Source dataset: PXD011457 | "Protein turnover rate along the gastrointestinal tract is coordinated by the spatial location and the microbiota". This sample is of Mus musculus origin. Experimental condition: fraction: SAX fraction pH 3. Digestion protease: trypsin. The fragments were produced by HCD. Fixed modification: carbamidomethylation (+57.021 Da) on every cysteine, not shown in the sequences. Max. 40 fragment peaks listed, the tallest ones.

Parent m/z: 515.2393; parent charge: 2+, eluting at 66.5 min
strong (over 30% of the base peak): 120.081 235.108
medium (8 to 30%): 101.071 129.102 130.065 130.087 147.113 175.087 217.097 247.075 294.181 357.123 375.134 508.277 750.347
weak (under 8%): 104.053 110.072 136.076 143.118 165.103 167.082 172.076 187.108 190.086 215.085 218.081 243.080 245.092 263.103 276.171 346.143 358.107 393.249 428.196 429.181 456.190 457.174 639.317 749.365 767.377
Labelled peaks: 101.071 = Imm-Q; 104.053 = Imm-M; 120.081 = Imm-F; 129.102 = y1-H2O; 130.087 = y1-NH3; 147.113 = y1; 235.108 = a2; 245.092 = b2-H2O; 247.075 = int(MD); 263.103 = b2; 276.171 = y2-H2O; 294.181 = y2; 346.143 = int(MDV); 375.134 = int(QMD); 393.249 = y3; 508.277 = y4; 639.317 = y5; 749.365 = y6-H2O; 750.347 = y6-NH3; 767.377 = y6
Putative peptide: DFQMDVFK
Match confidence: 0.99
Also possible: none in contention
Intensity explained: 74%
Bond coverage: 6 of 7
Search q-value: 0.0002
Source protein: Unconventional myosin-Va (Myo5c, E9Q1F5)
Protein's organism: Mus musculus
Observed mass: 1028.464 Da
Order taken from the database: D1-F2